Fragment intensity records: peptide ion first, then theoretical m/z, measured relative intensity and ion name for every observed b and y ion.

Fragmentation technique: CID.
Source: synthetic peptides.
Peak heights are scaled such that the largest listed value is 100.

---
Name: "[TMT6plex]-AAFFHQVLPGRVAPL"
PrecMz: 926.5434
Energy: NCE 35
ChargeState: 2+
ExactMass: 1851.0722
peaks:
  - [301.207, 7, "b1"]
  - [372.244, 10, "b2"]
  - [461.298, 1, "y9^2+"]
  - [515.787, 2, "b7^2+"]
  - [519.313, 22, "b3"]
  - [555.361, 3, "y5"]
  - [572.329, 5, "b8^2+"]
  - [593.856, 2, "y11^2+"]
  - [612.383, 3, "y6"]
  - [620.856, 2, "b9^2+"]
  - [649.366, 3, "b10^2+"]
  - [666.381, 30, "b4"]
  - [667.391, 7, "y12^2+"]
  - [709.436, 73, "y7"]
  - [727.417, 28, "b11^2+"]
  - [740.925, 4, "y13^2+"]
  - [776.443, 23, "y14^2+"]
  - [803.440, 34, "b5"]
  - [812.470, 100, "b13^2+"]
  - [822.520, 33, "y8"]
  - [860.996, 90, "b14^2+"]
  - [931.499, 17, "b6"]
  - [1030.567, 35, "b7"]
  - [1049.647, 22, "y10"]
  - [1143.651, 57, "b8"]
  - [1186.705, 29, "y11"]
  - [1240.704, 1, "b9"]
  - [1297.725, 2, "b10"]
  - [1333.774, 19, "y12"]
  - [1480.842, 8, "y13"]
  - [1551.879, 8, "y14"]
  - [1552.895, 5, "b12"]
  - [1623.932, 7, "b13"]

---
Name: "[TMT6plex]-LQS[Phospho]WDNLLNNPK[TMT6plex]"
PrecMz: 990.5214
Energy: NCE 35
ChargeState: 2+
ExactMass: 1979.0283
peaks:
  - [343.254, 17, "b1"]
  - [376.276, 36, "y1"]
  - [471.313, 19, "b2"]
  - [473.328, 88, "y2"]
  - [521.316, 1, "y7^2+"]
  - [587.371, 20, "y3"]
  - [638.311, 8, "b3"]
  - [671.869, 5, "y9^2+"]
  - [701.414, 29, "y4"]
  - [755.369, 6, "y10^2+"]
  - [814.498, 30, "y5"]
  - [819.398, 13, "y11^2+"]
  - [824.391, 11, "b4"]
  - [927.582, 42, "y6"]
  - [939.417, 58, "b5"]
  - [1041.625, 100, "y7"]
  - [1053.460, 10, "b6"]
  - [1156.652, 20, "y8"]
  - [1166.544, 14, "b7"]
  - [1279.629, 14, "b8"]
  - [1342.732, 42, "y9"]
  - [1393.672, 19, "b9"]
  - [1507.714, 30, "b10"]
  - [1509.730, 11, "y10"]
  - [1604.767, 6, "b11"]
  - [1637.789, 2, "y11"]

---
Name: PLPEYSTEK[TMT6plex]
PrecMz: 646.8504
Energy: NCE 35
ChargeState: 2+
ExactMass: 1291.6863
peaks:
  - [211.144, 2, "b2"]
  - [376.276, 8, "y1"]
  - [437.239, 2, "b4"]
  - [505.318, 7, "y2"]
  - [541.782, 100, "y7^2+"]
  - [598.324, 6, "y8^2+"]
  - [600.303, 5, "b5"]
  - [606.366, 7, "y3"]
  - [687.335, 2, "b6"]
  - [693.398, 13, "y4"]
  - [788.383, 1, "b7"]
  - [856.461, 12, "y5"]
  - [917.425, 2, "b8"]
  - [985.504, 1, "y6"]
  - [1082.557, 14, "y7"]

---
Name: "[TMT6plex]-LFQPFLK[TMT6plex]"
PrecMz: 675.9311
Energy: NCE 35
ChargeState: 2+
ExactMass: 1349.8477
peaks:
  - [343.254, 22, "b1"]
  - [367.244, 1, "y4^2+"]
  - [376.276, 25, "y1"]
  - [489.360, 16, "y2"]
  - [490.323, 40, "b2"]
  - [504.808, 1, "y6^2+"]
  - [618.381, 76, "b3"]
  - [636.428, 8, "y3"]
  - [715.434, 3, "b4"]
  - [733.481, 100, "y4"]
  - [861.540, 16, "y5"]
  - [862.502, 14, "b5"]
  - [975.586, 10, "b6"]
  - [1008.608, 28, "y6"]

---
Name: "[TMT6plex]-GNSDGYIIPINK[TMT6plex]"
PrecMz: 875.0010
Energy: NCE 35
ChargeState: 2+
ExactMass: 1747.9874
peaks:
  - [376.276, 6, "y1"]
  - [401.235, 2, "b2"]
  - [488.267, 3, "b3"]
  - [490.319, 12, "y2"]
  - [603.294, 51, "b4"]
  - [660.315, 4, "b5"]
  - [700.456, 100, "y4"]
  - [813.540, 20, "y5"]
  - [823.378, 22, "b6"]
  - [926.624, 8, "y6"]
  - [936.462, 40, "b7"]
  - [1049.547, 61, "b8"]
  - [1089.687, 2, "y7"]
  - [1146.708, 33, "y8"]
  - [1259.683, 5, "b10"]
  - [1261.735, 2, "y9"]
  - [1348.767, 1, "y10"]
  - [1373.726, 3, "b11"]

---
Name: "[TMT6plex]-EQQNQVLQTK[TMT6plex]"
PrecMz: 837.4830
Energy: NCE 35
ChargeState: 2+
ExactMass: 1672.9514
peaks:
  - [359.213, 14, "b1"]
  - [376.276, 60, "y1"]
  - [473.300, 7, "y6^2+"]
  - [477.323, 48, "y2"]
  - [487.271, 19, "b2"]
  - [530.322, 5, "y7^2+"]
  - [594.351, 2, "y8^2+"]
  - [605.382, 43, "y3"]
  - [615.330, 26, "b3"]
  - [658.380, 10, "y9^2+"]
  - [718.466, 100, "y4"]
  - [729.373, 43, "b4"]
  - [817.534, 69, "y5"]
  - [857.431, 38, "b5"]
  - [945.593, 17, "y6"]
  - [956.500, 55, "b6"]
  - [1059.636, 33, "y7"]
  - [1069.584, 52, "b7"]
  - [1187.695, 24, "y8"]
  - [1197.642, 36, "b8"]
  - [1298.690, 29, "b9"]
  - [1315.753, 19, "y9"]

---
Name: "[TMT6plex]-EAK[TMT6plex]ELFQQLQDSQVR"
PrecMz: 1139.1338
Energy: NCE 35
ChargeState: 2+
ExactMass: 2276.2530
peaks:
  - [359.213, 3, "b1"]
  - [402.246, 2, "y3"]
  - [430.250, 3, "b2"]
  - [489.278, 68, "y4"]
  - [604.305, 7, "y5"]
  - [652.884, 3, "b7^2+"]
  - [716.914, 8, "b8^2+"]
  - [732.363, 8, "y6"]
  - [773.456, 5, "b9^2+"]
  - [787.508, 15, "b3"]
  - [837.485, 6, "b10^2+"]
  - [845.448, 12, "y7"]
  - [894.998, 15, "b11^2+"]
  - [916.550, 30, "b4"]
  - [924.512, 10, "y13^2+"]
  - [938.514, 6, "b12^2+"]
  - [960.031, 46, "y14^2+"]
  - [973.506, 11, "y8"]
  - [1002.544, 13, "b13^2+"]
  - [1029.635, 20, "b5"]
  - [1052.078, 15, "b14^2+"]
  - [1101.565, 15, "y9"]
  - [1176.703, 18, "b6"]
  - [1248.633, 22, "y10"]
  - [1304.761, 20, "b7"]
  - [1361.717, 28, "y11"]
  - [1432.820, 19, "b8"]
  - [1490.760, 19, "y12"]
  - [1545.904, 15, "b9"]
  - [1673.963, 13, "b10"]
  - [1788.990, 100, "b11"]
  - [1848.018, 5, "y13"]
  - [1876.022, 3, "b12"]
  - [1919.055, 9, "y14"]

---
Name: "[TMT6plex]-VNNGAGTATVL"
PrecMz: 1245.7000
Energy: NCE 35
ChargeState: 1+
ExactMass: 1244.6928
peaks:
  - [443.282, 4, "b2"]
  - [557.324, 9, "b3"]
  - [614.346, 10, "b4"]
  - [685.383, 20, "b5"]
  - [742.405, 11, "b6"]
  - [843.452, 30, "b7"]
  - [914.489, 41, "b8"]
  - [917.469, 2, "y10"]
  - [1015.537, 65, "b9"]
  - [1114.605, 100, "b10"]

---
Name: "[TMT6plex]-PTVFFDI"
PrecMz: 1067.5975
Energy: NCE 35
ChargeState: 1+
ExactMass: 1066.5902
peaks:
  - [428.271, 8, "b2"]
  - [527.339, 20, "b3"]
  - [674.407, 28, "b4"]
  - [821.476, 22, "b5"]
  - [936.503, 100, "b6"]

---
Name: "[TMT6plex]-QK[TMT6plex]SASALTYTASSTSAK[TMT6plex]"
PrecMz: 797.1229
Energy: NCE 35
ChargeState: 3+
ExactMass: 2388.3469
peaks:
  - [358.229, 2, "b1"]
  - [376.276, 23, "y1"]
  - [401.763, 2, "b3^2+"]
  - [437.282, 3, "b4^2+"]
  - [447.313, 30, "y2"]
  - [480.798, 8, "b5^2+"]
  - [516.316, 25, "b6^2+"]
  - [534.345, 45, "y3"]
  - [572.806, 35, "y9^2+"]
  - [623.330, 72, "y10^2+"]
  - [635.393, 45, "y4"]
  - [704.914, 34, "b9^2+"]
  - [715.487, 2, "b2"]
  - [722.425, 38, "y5"]
  - [755.438, 100, "b10^2+"]
  - [809.457, 53, "y6"]
  - [834.472, 38, "b12^2+"]
  - [873.556, 2, "b4"]
  - [877.988, 15, "b13^2+"]
  - [880.494, 34, "y7"]
  - [928.512, 17, "b14^2+"]
  - [960.588, 2, "b5"]
  - [972.028, 43, "b15^2+"]
  - [981.541, 27, "y8"]
  - [1007.547, 29, "b16^2+"]
  - [1016.570, 4, "y16^2+"]
  - [1031.625, 4, "b6"]
  - [1144.709, 18, "b7"]
  - [1245.757, 14, "b8"]
  - [1358.736, 2, "y11"]
  - [1408.820, 2, "b9"]
  - [1509.868, 1, "b10"]

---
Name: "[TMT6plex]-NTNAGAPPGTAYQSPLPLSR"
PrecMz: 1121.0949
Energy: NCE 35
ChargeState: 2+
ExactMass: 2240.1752
peaks:
  - [344.213, 2, "b1"]
  - [445.261, 2, "b2"]
  - [472.288, 5, "y4"]
  - [559.304, 9, "b3"]
  - [630.341, 10, "b4"]
  - [682.425, 4, "y6"]
  - [687.362, 26, "b5"]
  - [742.399, 6, "y14^2+"]
  - [758.399, 56, "b6"]
  - [769.457, 6, "y7"]
  - [855.452, 2, "b7"]
  - [897.515, 3, "y8"]
  - [898.968, 2, "y18^2+"]
  - [1009.526, 2, "b9"]
  - [1060.579, 4, "y9"]
  - [1110.574, 2, "b10"]
  - [1131.616, 4, "y10"]
  - [1181.611, 2, "b11"]
  - [1232.663, 4, "y11"]
  - [1289.685, 7, "y12"]
  - [1344.675, 2, "b12"]
  - [1386.738, 9, "y13"]
  - [1472.733, 2, "b13"]
  - [1483.790, 100, "y14"]
  - [1554.828, 7, "y15"]
  - [1559.765, 3, "b14"]
  - [1611.849, 15, "y16"]
  - [1682.886, 3, "y17"]
  - [1769.902, 6, "b16"]
  - [1796.929, 2, "y18"]
  - [1897.977, 3, "y19"]